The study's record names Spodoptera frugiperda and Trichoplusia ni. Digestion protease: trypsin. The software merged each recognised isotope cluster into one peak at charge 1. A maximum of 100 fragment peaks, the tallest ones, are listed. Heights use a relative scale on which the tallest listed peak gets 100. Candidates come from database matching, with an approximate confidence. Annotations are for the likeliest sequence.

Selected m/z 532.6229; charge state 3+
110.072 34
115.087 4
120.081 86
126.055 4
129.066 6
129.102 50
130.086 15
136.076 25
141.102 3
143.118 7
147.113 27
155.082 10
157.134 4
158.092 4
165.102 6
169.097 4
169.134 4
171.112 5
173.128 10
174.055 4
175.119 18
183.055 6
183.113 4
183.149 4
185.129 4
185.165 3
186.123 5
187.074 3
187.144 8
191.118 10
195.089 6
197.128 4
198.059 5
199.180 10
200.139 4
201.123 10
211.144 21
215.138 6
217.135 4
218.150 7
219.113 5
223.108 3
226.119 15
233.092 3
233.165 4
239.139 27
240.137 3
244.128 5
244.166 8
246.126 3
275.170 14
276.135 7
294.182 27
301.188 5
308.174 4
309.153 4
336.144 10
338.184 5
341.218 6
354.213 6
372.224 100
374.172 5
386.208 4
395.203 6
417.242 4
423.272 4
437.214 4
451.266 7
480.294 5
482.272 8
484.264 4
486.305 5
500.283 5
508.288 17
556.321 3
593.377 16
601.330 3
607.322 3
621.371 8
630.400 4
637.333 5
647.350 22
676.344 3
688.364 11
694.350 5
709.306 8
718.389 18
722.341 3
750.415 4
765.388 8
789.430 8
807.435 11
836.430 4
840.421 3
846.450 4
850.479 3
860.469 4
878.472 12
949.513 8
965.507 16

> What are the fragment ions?
y1 +K 147.113
y2 +A 218.150
y3 +G 275.170
y4 +P 372.224
y5 +Q 500.283
y6 +F 647.350
y7 +A 718.389
y8 +A 789.430
y9 +G 846.450
b2 +LS 201.123
b4 +LH 451.266
b5 +G 508.288
b6 +I 621.371
b7 +E 750.415
b8 +G 807.435
b9 +A 878.472
b10 +A 949.513
y1-H2O 129.102
y1-NH3 130.086
y2-H2O 200.139
y4-H2O 354.213
b2-H2O 183.113
b9-H2O 860.469
a2 173.128
a4 423.272
a5 480.294
a6 593.377
a9 850.479
internal-GA 129.066
internal-GI-CO 143.118
internal-PG 155.082
internal-GI 171.112
internal-AF-CO 191.118
internal-HG 195.089
internal-AF 219.113
internal-QP 226.119
internal-FQ 276.135
internal-LHG 308.174
internal-SLH 338.184
internal-SLHG 395.203
internal-HGIE 437.214
immonium H 110.072
immonium F 120.081

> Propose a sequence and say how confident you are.
LSLHGIEGAAFQPGAK
Estimated probability: 0.99

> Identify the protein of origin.
Cytosolic non-specific dipeptidase (LOC118262426, A0A9R0CUJ2, Spodoptera frugiperda), residues 366 to 381; it is shared, with other genes numbering 1.

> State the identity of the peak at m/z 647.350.
m/z 647.350 is y6: the last 6 residues (FQPGAK), charge 1+.

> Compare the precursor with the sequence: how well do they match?
The expected m/z is 532.6229, making the error +0.1 ppm.